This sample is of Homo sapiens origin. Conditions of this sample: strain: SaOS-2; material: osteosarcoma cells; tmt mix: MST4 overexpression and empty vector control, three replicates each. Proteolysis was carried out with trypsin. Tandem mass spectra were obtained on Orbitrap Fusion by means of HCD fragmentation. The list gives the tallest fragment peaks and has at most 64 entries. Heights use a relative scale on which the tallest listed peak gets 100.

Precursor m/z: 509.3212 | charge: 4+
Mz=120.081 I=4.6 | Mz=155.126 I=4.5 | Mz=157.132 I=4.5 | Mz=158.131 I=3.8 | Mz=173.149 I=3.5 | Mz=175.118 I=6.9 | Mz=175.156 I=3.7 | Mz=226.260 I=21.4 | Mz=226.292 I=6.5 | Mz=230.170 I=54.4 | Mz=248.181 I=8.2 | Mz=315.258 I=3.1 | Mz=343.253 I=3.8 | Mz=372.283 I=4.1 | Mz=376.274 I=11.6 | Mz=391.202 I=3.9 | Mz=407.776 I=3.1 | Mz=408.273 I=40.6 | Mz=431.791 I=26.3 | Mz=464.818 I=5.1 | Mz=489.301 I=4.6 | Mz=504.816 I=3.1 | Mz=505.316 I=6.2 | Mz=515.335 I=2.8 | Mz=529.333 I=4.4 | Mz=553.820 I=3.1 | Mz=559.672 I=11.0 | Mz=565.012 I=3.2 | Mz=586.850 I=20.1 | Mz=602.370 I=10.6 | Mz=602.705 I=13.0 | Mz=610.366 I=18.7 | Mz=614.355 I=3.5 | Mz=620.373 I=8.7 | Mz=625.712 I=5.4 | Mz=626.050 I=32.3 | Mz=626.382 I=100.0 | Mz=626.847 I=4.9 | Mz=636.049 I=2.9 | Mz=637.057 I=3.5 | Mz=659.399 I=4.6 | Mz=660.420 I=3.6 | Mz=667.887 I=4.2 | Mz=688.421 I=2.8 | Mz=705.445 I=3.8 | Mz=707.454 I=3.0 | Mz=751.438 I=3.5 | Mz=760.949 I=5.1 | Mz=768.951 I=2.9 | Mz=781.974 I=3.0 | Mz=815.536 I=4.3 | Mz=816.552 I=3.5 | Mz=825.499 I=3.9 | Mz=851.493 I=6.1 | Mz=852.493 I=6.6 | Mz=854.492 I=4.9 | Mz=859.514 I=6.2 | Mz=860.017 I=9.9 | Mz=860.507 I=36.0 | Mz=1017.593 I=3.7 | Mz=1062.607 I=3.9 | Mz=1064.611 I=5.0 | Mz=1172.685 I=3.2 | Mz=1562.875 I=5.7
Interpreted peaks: y1 376.274; y2 505.316; y3++ 431.791; y4++ 489.301; y5++ 553.820; y6++ 610.366; y7++ 667.887; b1 343.253; b3 815.536; b3++ 408.273; b4++ 464.818; b5++ 529.333; b6 1172.685; b6++ 586.850; a1 315.258; precursor-H2O++++ 504.816; whole tag 230.170
Match: (+229.16)-LK(+229.16)DLEDK(+229.16)EK(+229.16)
ID confidence: 99%
PTMs: a TMT 6/10/11-plex tag on the N-terminus, a TMT 6/10/11-plex tag on K2, a TMT 6/10/11-plex tag on K7 and a TMT 6/10/11-plex tag on K9
Molecular formula: C80[13C]16H164N16[15N]4O26
Calculated monoisotopic mass: 2033.2544 Da
Error: +0.6 ppm
Share of listed intensity explained: 35%
Bond coverage: 8 of 8
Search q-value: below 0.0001
Protein's organism: Homo sapiens